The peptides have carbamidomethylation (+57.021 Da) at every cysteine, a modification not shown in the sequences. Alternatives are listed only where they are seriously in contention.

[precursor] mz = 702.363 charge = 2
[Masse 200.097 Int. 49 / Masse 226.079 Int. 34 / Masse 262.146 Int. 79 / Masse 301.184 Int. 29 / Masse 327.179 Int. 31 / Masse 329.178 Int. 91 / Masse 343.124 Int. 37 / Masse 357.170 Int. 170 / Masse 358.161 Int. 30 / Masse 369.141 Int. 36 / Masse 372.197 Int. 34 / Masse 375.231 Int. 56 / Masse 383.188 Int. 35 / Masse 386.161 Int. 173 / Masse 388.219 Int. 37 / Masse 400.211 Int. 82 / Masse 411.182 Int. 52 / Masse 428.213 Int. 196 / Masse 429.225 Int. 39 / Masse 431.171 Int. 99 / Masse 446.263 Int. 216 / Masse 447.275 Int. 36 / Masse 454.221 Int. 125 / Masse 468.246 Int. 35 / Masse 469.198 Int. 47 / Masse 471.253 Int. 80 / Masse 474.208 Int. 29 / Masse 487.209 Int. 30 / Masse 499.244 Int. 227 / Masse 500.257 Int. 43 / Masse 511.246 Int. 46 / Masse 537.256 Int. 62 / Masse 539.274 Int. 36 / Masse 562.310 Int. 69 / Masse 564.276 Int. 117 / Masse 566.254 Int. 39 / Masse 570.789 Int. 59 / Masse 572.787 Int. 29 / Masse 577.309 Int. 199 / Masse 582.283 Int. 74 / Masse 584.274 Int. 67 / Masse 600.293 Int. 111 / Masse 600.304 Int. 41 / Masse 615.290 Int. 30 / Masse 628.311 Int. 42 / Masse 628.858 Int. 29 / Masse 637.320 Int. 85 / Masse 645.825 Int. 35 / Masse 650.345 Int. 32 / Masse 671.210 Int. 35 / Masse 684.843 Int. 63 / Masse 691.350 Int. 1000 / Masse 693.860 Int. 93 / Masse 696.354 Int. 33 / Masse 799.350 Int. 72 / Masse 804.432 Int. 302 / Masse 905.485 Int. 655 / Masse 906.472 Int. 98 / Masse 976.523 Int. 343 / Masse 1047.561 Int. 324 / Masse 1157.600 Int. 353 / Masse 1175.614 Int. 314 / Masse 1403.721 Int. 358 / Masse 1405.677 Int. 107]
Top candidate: LDQAATINMALSR
Est. probability: 99%
Formula: C58H102N18O20S
Monoisotopic mass: 1402.7238 Da
Explained intensity: 73%
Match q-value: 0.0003
Cleavage: one end was not made by the enzyme
Order not shown by the fragments: S12-R13
Peak annotations: 262.146 = y2 | 329.178 = a3 | 357.170 = b3 | 375.231 = y3 | 386.161 = internal-DQAA | 411.182 = b4-NH3 | 428.213 = b4 | 446.263 = y4 | 471.253 = a5 | 499.244 = b5 | 577.309 = y5 | 582.283 = b6-H2O | 600.304 = b6 | 637.320 = y12-NH3^2+ | 645.825 = y12^2+ | 691.350 = y6 | 693.860 = parent-NH3^2+ | 696.354 = b7-NH3 | 804.432 = y7 | 905.485 = y8 | 976.523 = y9 | 1047.561 = y10 | 1157.600 = y11-H2O | 1175.614 = y11 | 1403.721 = parent

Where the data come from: The peptides come from proteins digested with trypsin.